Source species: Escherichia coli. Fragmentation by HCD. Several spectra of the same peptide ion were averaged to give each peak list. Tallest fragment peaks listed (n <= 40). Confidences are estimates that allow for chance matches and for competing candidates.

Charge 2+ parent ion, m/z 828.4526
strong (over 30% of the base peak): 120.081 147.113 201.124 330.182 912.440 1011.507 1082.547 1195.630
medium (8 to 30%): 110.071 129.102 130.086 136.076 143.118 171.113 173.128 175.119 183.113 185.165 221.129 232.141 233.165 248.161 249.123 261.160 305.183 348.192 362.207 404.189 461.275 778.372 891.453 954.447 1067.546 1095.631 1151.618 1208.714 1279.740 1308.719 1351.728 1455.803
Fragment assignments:
| m/z | ion |
|---|---|
| 120.081 | imm(F) |
| 129.102 | y1-18 |
| 130.086 | y1-17 |
| 143.118 | internal AV-28 |
| 147.113 | y1 |
| 171.113 | internal AV |
| 173.128 | a2 |
| 183.113 | b2-18 |
| 201.124 | b2 |
| 221.129 | internal TF-28 |
| 233.165 | internal FL-28 |
| 248.161 | y2 |
| 249.123 | internal TF |
| 261.160 | internal FL |
| 305.183 | y3 |
| 330.182 | b3-18 |
| 348.192 | b3 |
| 362.207 | internal TFL |
| 461.275 | b4 |
| 912.440 | y10 |
| 1011.507 | y11 |
| 1082.547 | y12 |
| 1195.630 | y13 |
| 1308.719 | y14 |
| 1351.728 | b14 |
Proposed peptide: VTFLLAVGGGSVLDGTK plus a sodium ion in place of a proton (+21.982 Da), site not determined
ID confidence: 99%